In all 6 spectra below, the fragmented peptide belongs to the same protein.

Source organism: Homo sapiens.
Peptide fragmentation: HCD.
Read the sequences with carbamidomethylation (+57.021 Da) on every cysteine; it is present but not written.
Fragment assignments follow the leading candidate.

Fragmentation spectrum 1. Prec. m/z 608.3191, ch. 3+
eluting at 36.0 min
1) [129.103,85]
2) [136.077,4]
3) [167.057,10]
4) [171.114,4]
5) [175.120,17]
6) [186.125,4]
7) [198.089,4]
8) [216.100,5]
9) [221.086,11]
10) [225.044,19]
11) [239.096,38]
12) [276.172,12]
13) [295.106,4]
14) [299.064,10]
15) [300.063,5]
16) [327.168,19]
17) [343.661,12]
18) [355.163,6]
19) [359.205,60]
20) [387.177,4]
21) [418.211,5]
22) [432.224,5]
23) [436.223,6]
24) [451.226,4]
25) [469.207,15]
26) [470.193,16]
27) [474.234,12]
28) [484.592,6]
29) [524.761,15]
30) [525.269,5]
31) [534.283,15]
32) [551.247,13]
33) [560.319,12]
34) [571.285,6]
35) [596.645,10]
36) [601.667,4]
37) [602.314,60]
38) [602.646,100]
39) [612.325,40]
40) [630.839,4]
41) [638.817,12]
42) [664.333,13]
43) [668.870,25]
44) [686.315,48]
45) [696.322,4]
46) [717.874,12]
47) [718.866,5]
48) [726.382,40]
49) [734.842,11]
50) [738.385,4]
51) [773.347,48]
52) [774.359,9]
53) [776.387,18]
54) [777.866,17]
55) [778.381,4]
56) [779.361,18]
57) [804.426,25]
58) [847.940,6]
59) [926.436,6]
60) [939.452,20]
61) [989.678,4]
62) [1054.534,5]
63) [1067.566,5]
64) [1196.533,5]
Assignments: 175.120 y1 +R; 432.224 y3 +QE; 560.319 y4 +K; 776.387 y6 +SE; 939.452 y7 +Y; 1067.566 y8 +K; 534.283 y8 2+; 612.325 y10 2+ +GV; 668.870 y11 2+ +I; 726.382 y12 2+ +D; 804.426 y14 2+ +GV; 847.940 y15 2+ +S; 216.100 b2 +QS; 525.269 y8-H2O 2+; 717.874 y12-NH3 2+; 198.089 b2-H2O; 355.163 b4-NH3; 469.207 b5-H2O; 470.193 b5-NH3; 738.385 b8-H2O; 602.314 precursor-H2O 3+; 602.646 precursor-NH3 3+; 171.114 internal IG; 136.077 immonium Y
Assignment: QSGVDIGVKYSEKQER
Estimated confidence: 0.99

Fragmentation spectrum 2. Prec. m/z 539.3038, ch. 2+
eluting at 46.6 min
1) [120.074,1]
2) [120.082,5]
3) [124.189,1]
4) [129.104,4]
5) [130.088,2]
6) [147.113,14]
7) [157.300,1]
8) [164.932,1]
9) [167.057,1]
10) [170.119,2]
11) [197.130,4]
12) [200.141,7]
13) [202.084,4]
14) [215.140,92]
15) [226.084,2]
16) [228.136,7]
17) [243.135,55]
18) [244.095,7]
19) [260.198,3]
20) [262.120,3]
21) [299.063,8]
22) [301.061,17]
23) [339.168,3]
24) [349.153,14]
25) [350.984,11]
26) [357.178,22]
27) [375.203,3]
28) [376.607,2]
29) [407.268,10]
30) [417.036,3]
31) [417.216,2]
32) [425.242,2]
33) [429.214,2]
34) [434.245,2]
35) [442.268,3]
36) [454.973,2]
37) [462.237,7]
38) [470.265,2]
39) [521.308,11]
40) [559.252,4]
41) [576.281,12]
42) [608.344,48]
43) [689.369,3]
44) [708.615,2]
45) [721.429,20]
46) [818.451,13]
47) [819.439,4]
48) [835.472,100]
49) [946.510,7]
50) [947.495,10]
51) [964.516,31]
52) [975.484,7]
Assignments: 147.113 y1 +K; 260.198 y2 +I; 407.268 y3 +F; 521.308 y4 +N; 608.344 y5 +S; 721.429 y6 +L; 835.472 y7 +N; 964.516 y8 +E; 243.135 b2 +LE; 357.178 b3 +N; 470.265 b4 +L; 129.104 y1-H2O; 130.088 y1-NH3; 818.451 y7-NH3; 946.510 y8-H2O; 947.495 y8-NH3; 339.168 b3-H2O; 215.140 a2; 442.268 a4; 200.141 internal NL-CO; 202.084 internal SN; 226.084 internal EN-H2O; 228.136 internal NL; 244.095 internal EN; 262.120 internal NF; 349.153 internal SNF; 375.203 internal NFI; 429.214 internal NLSN; 462.237 internal LSNF; 120.082 immonium F
Assignment: LENLSNFIK
Estimated confidence: 0.99

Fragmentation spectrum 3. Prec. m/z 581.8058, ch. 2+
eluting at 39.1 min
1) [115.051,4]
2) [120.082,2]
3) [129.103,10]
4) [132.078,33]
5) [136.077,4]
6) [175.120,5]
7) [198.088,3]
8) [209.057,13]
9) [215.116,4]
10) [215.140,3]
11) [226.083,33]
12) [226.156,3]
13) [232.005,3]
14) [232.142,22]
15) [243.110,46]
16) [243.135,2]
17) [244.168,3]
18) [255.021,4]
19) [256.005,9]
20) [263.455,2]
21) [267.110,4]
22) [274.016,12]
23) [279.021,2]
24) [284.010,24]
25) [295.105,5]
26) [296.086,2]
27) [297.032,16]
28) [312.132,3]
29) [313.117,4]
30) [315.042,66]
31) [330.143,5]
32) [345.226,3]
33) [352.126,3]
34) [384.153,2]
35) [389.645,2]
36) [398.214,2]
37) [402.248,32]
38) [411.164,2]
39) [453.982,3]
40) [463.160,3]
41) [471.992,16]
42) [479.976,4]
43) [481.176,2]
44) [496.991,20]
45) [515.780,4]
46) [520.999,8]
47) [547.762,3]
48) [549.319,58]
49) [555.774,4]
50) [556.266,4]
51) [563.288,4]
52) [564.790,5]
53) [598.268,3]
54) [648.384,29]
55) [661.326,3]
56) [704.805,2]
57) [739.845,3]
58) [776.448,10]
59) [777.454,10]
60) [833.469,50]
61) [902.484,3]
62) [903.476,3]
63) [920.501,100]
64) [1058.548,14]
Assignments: 175.120 y1 +R; 232.142 y2 +G; 345.226 y3 +L; 402.248 y4 +G; 549.319 y5 +F; 648.384 y6 +V; 776.448 y7 +Q; 833.469 y8 +G; 920.501 y9 +S; 243.110 b2 +NQ; 330.143 b3 +S; 902.484 y9-H2O; 903.476 y9-NH3; 515.780 y10-H2O 2+; 226.083 b2-NH3; 312.132 b3-H2O; 313.117 b3-NH3; 215.116 a2; 120.082 immonium F
Assignment: NQSGQVFGLGR
Estimated confidence: 0.99

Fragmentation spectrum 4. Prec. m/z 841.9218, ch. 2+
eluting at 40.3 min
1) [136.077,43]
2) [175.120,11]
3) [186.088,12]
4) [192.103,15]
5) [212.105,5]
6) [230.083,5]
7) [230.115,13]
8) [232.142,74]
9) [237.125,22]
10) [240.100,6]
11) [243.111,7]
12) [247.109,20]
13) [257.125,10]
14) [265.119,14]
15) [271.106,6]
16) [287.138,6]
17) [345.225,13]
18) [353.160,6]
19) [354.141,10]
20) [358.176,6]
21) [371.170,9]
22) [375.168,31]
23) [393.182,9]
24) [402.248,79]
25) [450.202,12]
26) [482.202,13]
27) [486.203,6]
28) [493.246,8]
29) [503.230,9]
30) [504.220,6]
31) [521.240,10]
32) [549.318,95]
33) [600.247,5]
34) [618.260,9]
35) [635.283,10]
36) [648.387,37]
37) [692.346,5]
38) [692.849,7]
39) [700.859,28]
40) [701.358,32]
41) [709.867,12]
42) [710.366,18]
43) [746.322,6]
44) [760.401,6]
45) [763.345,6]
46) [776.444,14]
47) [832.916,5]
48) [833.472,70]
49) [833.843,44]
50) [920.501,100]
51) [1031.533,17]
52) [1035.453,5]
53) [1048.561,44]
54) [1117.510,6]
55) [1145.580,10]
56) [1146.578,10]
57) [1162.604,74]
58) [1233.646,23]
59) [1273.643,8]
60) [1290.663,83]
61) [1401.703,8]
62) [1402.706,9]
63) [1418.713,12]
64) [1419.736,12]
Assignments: 175.120 y1 +R; 232.142 y2 +G; 345.225 y3 +L; 402.248 y4 +G; 549.318 y5 +F; 648.387 y6 +V; 776.444 y7 +Q; 833.472 y8 +G; 920.501 y9 +S; 1048.561 y10 +Q; 1162.604 y11 +N; 1233.646 y12 +A; 1290.663 y13 +G; 1418.713 y14 +Q; 709.867 y14 2+; 265.119 b2 +YT; 393.182 b3 +Q; 450.202 b4 +G; 521.240 b5 +A; 635.283 b6 +N; 763.345 b7 +Q; 1035.453 b10 +SGQ; 1031.533 y10-NH3; 1145.580 y11-NH3; 1273.643 y13-NH3; 1401.703 y14-NH3; 700.859 y14-H2O 2+; 701.358 y14-NH3 2+; 247.109 b2-H2O; 375.168 b3-H2O; 503.230 b5-H2O; 618.260 b6-NH3; 746.322 b7-NH3; 1117.510 b11-NH3; 237.125 a2; 493.246 a5; 832.916 precursor-H2O 2+; 186.088 internal QG; 212.105 internal TQ-H2O; 230.115 internal TQ; 243.111 internal NQ; 257.125 internal QGA; 287.138 internal TQG; 358.176 internal TQGA; 371.170 internal QGAN; 136.077 immonium Y; 710.366 y14 2+ isotope; 1146.578 y11-NH3 isotope; 1402.706 y14-NH3 isotope
Assignment: YTQGANQSGQVFGLGR
Estimated confidence: 0.99

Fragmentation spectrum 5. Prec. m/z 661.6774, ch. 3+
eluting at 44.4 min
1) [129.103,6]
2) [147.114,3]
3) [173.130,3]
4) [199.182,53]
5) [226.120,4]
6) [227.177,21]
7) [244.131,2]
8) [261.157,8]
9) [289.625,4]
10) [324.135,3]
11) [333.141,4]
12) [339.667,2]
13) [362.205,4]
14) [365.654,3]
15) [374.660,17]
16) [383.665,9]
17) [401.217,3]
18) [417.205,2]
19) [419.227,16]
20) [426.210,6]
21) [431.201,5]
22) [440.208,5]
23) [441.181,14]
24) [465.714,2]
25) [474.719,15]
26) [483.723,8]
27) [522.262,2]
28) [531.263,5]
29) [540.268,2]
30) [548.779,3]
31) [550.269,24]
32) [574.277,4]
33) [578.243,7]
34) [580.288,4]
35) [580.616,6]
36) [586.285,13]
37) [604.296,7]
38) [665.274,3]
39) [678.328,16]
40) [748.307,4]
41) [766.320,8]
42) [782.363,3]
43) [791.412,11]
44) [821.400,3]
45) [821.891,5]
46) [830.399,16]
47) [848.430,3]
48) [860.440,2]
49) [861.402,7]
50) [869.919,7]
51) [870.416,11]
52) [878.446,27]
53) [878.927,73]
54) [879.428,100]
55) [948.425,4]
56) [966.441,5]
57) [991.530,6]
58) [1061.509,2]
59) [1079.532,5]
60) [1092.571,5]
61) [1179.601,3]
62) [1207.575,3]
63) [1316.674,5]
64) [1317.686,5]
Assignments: 147.114 y1 +K; 261.157 y2 +N; 362.205 y3 +T; 419.227 y4 +G; 550.269 y5 +M; 678.328 y6 +Q; 339.667 y6 2+; 791.412 y7 +L; 878.446 y8 +S; 991.530 y9 +I; 1092.571 y10 +T; 1179.601 y11 +S; 1316.674 y12 +H; 830.399 y15 2+ +PMD; 878.927 y16 2+ +P; 586.285 y16 3+; 227.177 b2 +IL; 129.103 y1-H2O; 244.131 y2-NH3; 401.217 y4-H2O; 860.440 y8-H2O; 821.400 y15-H2O 2+; 821.891 y15-NH3 2+; 869.919 y16-H2O 2+; 870.416 y16-NH3 2+; 199.182 a2; 441.181 internal PPMD; 578.243 internal PPMDH; 665.274 internal PPMDHS; 879.428 y16 2+ isotope; 1317.686 y12 isotope
Assignment: ILPPMDHSTISLQMGTNK
Estimated confidence: 0.99

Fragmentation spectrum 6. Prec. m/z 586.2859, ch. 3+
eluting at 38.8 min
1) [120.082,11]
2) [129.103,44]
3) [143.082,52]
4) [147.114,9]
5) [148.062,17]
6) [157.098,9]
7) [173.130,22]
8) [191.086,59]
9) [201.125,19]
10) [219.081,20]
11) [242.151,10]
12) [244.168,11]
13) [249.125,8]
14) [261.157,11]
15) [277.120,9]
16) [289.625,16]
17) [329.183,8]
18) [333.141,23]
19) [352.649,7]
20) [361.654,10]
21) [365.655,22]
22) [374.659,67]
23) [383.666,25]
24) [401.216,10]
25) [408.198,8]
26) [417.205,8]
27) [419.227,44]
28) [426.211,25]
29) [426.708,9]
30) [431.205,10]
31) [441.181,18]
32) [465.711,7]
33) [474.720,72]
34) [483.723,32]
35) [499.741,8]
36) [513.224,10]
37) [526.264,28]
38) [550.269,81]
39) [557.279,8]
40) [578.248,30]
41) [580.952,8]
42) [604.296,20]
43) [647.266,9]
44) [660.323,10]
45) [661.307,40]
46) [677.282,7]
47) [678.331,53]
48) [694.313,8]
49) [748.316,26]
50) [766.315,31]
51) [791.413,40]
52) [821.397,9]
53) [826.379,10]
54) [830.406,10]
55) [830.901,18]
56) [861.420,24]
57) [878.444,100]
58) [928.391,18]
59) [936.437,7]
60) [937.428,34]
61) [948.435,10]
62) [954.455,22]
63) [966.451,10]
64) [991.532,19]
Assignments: 147.114 y1 +K; 261.157 y2 +N; 419.227 y4 +GT; 550.269 y5 +M; 678.331 y6 +Q; 791.413 y7 +L; 878.444 y8 +S; 991.532 y9 +I; 830.406 y15 2+; 441.181 b4; 578.248 b5 +H; 289.625 b5 2+; 333.141 b6 2+ +S; 766.315 b7 +T; 383.666 b7 2+; 966.451 b9 +IS; 483.723 b9 2+; 604.296 b11 2+ +LQ; 129.103 y1-H2O; 401.216 y4-H2O; 660.323 y6-H2O; 661.307 y6-NH3; 861.420 y8-NH3; 821.397 y15-H2O 2+; 647.266 b6-H2O; 748.316 b7-H2O; 374.659 b7-H2O 2+; 431.205 b8-H2O 2+; 948.435 b9-H2O; 474.720 b9-H2O 2+; 173.130 internal IS-CO; 201.125 internal IS; 242.151 internal LQ; 329.183 internal SLQ; 830.901 y15 2+ isotope
Assignment: PPMDHSTISLQMGTNK
Estimated confidence: 0.99

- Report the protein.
  Calponin-2 (CNN2, Q99439).

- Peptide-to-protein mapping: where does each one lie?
  LENLSNFIK (85-93), QSGVDIGVKYSEKQER (137-152), ILPPMDHSTISLQMGTNK (197-214), PPMDHSTISLQMGTNK (199-214), YTQGANQSGQVFGLGR (251-266), NQSGQVFGLGR (256-266).

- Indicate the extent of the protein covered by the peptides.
  The peptides cover 59 of the 309 residues, i.e. 19%.